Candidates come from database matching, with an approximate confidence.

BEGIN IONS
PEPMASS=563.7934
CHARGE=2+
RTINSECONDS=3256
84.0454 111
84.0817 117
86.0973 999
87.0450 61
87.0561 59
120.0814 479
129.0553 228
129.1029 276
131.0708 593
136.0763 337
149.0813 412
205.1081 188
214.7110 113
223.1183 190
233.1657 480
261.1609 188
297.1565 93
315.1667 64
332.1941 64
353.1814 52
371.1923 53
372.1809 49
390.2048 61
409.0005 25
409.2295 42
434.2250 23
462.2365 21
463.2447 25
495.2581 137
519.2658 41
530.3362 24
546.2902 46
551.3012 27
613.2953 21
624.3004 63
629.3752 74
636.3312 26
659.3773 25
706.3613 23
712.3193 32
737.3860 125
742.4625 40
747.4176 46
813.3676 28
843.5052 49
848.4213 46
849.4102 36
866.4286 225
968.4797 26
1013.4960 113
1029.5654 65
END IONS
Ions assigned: 84.0454: Imm-E-18, 84.0817: Imm-K-17, 86.0973: Imm-L/I, 120.0814: Imm-F, 129.1029: y1-18, 136.0763: Imm-Y, 233.1657: a2, 261.1609: b2, 315.1667: y3-17, 332.1941: y3, 372.1809: int. ELE, 390.2048: b3, 495.2581: y4, 624.3004: y5, 737.3860: y6, 848.4213: y7-18, 849.4102: y7-17, 866.4286: y7, 1013.4960: y8
Call: IFELEYQGK, probability 0.99
PTMs: none; Elemental formula: C53H79N11O16; Intensity explained: 59%; Cleavages seen: 6 of 8; Source protein: V-type proton ATPase catalytic subunit A (vapA, Q76NM6); Residues the ladder does not order: Q7-K9

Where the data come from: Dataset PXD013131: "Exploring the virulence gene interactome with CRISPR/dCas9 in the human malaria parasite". The material is from Plasmodium falciparum 3D7. Experimental condition: strain: 3D7. The enzyme used for digestion was trypsin. Peptides were fragmented with HCD and the spectra were recorded on Q Exactive HF-X.